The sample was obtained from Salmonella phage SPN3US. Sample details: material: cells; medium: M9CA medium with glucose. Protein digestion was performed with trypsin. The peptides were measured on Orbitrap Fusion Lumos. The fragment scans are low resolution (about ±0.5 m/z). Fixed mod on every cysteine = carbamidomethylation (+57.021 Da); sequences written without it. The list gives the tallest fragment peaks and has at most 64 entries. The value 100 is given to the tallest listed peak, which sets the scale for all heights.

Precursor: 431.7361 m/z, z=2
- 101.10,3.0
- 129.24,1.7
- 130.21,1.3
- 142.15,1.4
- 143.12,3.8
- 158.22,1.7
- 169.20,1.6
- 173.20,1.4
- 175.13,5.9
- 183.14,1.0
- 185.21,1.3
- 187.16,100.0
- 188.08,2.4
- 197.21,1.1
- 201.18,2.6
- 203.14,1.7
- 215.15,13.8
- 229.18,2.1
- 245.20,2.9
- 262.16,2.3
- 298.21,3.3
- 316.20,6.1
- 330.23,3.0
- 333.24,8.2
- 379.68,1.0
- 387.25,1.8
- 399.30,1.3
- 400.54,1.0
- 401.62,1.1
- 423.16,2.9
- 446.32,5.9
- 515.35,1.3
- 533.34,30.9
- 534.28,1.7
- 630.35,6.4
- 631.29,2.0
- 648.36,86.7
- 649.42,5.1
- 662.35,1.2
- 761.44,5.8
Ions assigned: 175.13 (y1+ +R), 262.16 (y2+ +S), 333.24 (y3+ +A), 446.32 (y4+ +L), 533.34 (y5+ +S), 648.36 (y6+ +D), 761.44 (y7+ +L), 215.15 (b2+ +TL), 330.23 (b3+ +D), 245.20 (y2-NH3+), 316.20 (y3-NH3+), 630.35 (y6-H2O+), 187.16 (a2+), 534.28 (y5+ M+1), 649.42 (y6+ M+1)
Best candidate: TLDSLASR, 99%
Modified residues: none; Molecular formula: C35H63N11O14; Share of listed intensity explained: 86%; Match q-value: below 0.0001; Order not shown by the fragments: none